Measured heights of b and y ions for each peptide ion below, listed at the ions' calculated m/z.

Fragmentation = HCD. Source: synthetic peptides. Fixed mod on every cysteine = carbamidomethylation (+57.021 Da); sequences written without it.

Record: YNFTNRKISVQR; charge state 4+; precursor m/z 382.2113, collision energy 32
-----
productMz = 551.328 int = 1.000 annotation = y9++
productMz = 489.278 int = 0.880 annotation = y4
productMz = 175.119 int = 0.520 annotation = y1
productMz = 500.804 int = 0.300 annotation = y8++
productMz = 303.178 int = 0.280 annotation = y2
productMz = 624.862 int = 0.280 annotation = y10++
productMz = 602.362 int = 0.260 annotation = y5
productMz = 402.246 int = 0.180 annotation = y3
productMz = 730.457 int = 0.120 annotation = y6
productMz = 416.911 int = 0.070 annotation = y10+++
productMz = 367.888 int = 0.050 annotation = y9+++
productMz = 443.783 int = 0.050 annotation = y7++
productMz = 278.114 int = 0.040 annotation = b2
-----

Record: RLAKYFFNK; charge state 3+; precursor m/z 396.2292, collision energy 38
-----
productMz = 469.325 int = 1.000 annotation = b4
productMz = 261.156 int = 0.930 annotation = y2
productMz = 341.230 int = 0.700 annotation = b3
productMz = 270.192 int = 0.410 annotation = b2
productMz = 147.113 int = 0.350 annotation = y1
productMz = 408.224 int = 0.350 annotation = y3
productMz = 316.698 int = 0.200 annotation = b5++
productMz = 555.293 int = 0.200 annotation = y4
productMz = 632.388 int = 0.140 annotation = b5
productMz = 779.456 int = 0.040 annotation = b6
productMz = 390.232 int = 0.030 annotation = b6++
-----

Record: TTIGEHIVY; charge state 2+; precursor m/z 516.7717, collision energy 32
-----
productMz = 203.103 int = 1.000 annotation = b2
productMz = 182.081 int = 0.860 annotation = y1
productMz = 639.310 int = 0.590 annotation = b6
productMz = 830.441 int = 0.580 annotation = y7
productMz = 717.357 int = 0.450 annotation = y6
productMz = 752.394 int = 0.400 annotation = b7
productMz = 281.150 int = 0.240 annotation = y2
productMz = 531.293 int = 0.240 annotation = y4
productMz = 851.462 int = 0.120 annotation = b8
productMz = 415.724 int = 0.070 annotation = y7++
productMz = 320.158 int = 0.060 annotation = b6++
-----

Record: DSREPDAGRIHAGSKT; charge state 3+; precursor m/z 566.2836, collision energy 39
-----
productMz = 700.290 int = 1.000 annotation = b6
productMz = 617.800 int = 0.630 annotation = b11++
productMz = 492.728 int = 0.480 annotation = b9++
productMz = 681.829 int = 0.480 annotation = b13++
productMz = 585.263 int = 0.420 annotation = b5
productMz = 120.066 int = 0.320 annotation = y1
productMz = 488.210 int = 0.280 annotation = b4
productMz = 725.345 int = 0.280 annotation = b14++
productMz = 359.167 int = 0.250 annotation = b3
productMz = 549.270 int = 0.230 annotation = b10++
productMz = 653.318 int = 0.210 annotation = b12++
productMz = 248.160 int = 0.170 annotation = y2
productMz = 789.393 int = 0.140 annotation = b15++
productMz = 499.281 int = 0.120 annotation = y10++
productMz = 203.066 int = 0.090 annotation = b2
productMz = 463.251 int = 0.060 annotation = y5
productMz = 828.348 int = 0.060 annotation = b8
productMz = 771.327 int = 0.050 annotation = b7
productMz = 335.193 int = 0.030 annotation = y3
productMz = 392.214 int = 0.030 annotation = y4
productMz = 605.320 int = 0.030 annotation = y12++
productMz = 1097.533 int = 0.020 annotation = b10
-----